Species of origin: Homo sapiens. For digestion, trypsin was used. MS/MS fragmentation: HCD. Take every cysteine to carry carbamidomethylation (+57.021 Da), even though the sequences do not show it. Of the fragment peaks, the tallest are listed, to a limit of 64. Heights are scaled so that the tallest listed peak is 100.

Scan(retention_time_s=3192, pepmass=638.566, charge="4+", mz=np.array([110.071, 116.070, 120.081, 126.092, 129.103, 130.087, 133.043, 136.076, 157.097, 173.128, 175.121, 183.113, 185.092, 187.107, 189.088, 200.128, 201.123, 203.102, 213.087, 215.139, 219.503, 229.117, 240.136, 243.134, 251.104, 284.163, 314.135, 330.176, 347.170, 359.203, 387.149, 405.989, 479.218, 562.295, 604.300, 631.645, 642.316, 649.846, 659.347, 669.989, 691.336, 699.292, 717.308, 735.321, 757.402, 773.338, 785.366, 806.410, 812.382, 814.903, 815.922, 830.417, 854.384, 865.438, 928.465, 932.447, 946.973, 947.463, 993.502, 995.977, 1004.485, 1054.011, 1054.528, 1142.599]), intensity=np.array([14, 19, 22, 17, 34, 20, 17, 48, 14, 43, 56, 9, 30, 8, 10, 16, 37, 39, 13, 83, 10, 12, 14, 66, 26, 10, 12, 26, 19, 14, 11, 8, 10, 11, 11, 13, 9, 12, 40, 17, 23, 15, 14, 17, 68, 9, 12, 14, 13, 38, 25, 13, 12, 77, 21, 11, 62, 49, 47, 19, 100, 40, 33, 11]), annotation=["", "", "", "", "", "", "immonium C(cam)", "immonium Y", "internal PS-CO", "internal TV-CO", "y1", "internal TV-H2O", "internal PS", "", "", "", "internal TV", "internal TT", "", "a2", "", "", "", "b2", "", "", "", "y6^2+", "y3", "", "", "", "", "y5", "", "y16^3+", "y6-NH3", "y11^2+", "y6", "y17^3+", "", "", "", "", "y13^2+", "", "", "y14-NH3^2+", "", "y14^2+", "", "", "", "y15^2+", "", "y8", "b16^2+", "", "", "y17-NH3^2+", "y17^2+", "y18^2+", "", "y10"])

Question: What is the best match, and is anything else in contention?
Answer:
1. LETTVN(+0.98)YTDSQRPICLPSKGDR (good, 95%)

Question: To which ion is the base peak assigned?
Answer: The peak at m/z 1004.485 is the ion y17^2+, which here means the last 17 residues (NYTDSQRPICLPSKGDR), charge 2+.

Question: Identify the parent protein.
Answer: Coagulation factor XI (F11, P03951), residues 486 to 507.

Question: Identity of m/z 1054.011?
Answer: m/z 1054.011 is labelled y18^2+, which refers to the last 18 residues (VNYTDSQRPICLPSKGDR), charge 2+.